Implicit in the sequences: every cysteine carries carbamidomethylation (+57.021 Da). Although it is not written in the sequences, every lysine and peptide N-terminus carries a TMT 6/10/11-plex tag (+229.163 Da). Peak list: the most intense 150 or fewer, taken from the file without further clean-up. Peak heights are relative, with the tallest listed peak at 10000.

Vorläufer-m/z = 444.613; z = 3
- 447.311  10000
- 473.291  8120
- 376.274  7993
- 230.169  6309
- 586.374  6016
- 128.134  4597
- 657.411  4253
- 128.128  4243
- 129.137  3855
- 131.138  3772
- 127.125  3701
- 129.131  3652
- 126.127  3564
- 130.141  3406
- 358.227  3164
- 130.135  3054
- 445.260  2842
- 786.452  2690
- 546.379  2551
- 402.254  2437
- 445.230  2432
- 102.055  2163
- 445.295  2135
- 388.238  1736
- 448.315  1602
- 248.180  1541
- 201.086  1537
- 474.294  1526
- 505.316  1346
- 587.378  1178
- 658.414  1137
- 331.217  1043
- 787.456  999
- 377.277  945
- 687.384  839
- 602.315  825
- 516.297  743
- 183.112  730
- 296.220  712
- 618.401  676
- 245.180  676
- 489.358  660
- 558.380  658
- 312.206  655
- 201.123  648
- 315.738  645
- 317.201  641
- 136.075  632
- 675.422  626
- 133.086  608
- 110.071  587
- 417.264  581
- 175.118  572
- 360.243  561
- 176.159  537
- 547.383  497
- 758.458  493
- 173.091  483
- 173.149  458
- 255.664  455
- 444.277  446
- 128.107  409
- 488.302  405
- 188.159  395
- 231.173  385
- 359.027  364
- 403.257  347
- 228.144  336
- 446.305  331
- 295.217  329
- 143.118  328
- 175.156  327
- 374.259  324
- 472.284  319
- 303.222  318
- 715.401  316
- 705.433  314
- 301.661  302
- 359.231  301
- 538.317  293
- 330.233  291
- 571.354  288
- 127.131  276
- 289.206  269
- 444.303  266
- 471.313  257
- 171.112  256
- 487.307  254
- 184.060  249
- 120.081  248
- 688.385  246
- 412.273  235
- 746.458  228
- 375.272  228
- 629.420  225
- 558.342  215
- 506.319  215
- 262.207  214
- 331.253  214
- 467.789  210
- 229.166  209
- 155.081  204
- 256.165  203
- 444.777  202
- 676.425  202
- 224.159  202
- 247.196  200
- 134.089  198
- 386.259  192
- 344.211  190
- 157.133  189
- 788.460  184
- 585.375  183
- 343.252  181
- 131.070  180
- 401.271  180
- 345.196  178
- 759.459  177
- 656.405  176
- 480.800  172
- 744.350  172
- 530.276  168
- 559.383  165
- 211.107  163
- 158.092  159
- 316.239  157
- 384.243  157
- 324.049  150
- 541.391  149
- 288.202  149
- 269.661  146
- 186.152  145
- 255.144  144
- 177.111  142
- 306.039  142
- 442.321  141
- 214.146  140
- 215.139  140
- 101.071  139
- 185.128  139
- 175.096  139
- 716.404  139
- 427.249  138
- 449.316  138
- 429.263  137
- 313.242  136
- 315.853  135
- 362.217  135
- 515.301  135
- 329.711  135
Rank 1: TAAIAEVAK, probability 0.99
Mods: only the fixed ones; Molecular formula: C54[13C]8H108N12[15N]2O17; Theoretical neutral mass: 1330.8226 Da; Protein's organism: Mus musculus; Order taken from the database: none
Identified fragments:
102.055 Imm-E
126.127 reporter ion
127.125 reporter ion
127.131 reporter ion
128.128 reporter ion
128.134 reporter ion
129.131 reporter ion
129.137 reporter ion
130.135 reporter ion
130.141 reporter ion
131.138 reporter ion
143.118 int VA-CO
157.133 int AI-CO
171.112 int VA
173.091 int AE-CO
185.128 int AI
201.086 int AE
224.159 y2 2+
230.169 tag ion
231.173 tag ion M+1
256.165 int AAI
303.222 a1
331.217 b1
374.259 a2
376.274 y1
377.277 y1 M+1
384.243 b2-H2O
402.254 b2
403.257 b2 M+1
447.311 y2
448.315 y2 M+1
449.316 y2 M+2
473.291 b3
474.294 b3 M+1
546.379 y3
547.383 y3 M+1
558.380 a4
559.383 a4 M+1
586.374 b4
587.378 b4 M+1
629.420 a5
657.411 b5
658.414 b5 M+1
675.422 y4
676.425 y4 M+1
746.458 y5
758.458 a6
759.459 a6 M+1
786.452 b6
787.456 b6 M+1
788.460 b6 M+2

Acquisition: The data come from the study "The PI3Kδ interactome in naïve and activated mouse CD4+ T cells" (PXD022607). This one is from Mus musculus. Sample details: material: CD4+ T cell blasts; extract: streptavidin affinity purification; mixed: p110δ-AviTag vs control pull-down, unstimulated vs TCR-stimulated. Digestion of the proteins employed trypsin. Recorded with HCD fragmentation (instrument: Q Exactive Plus).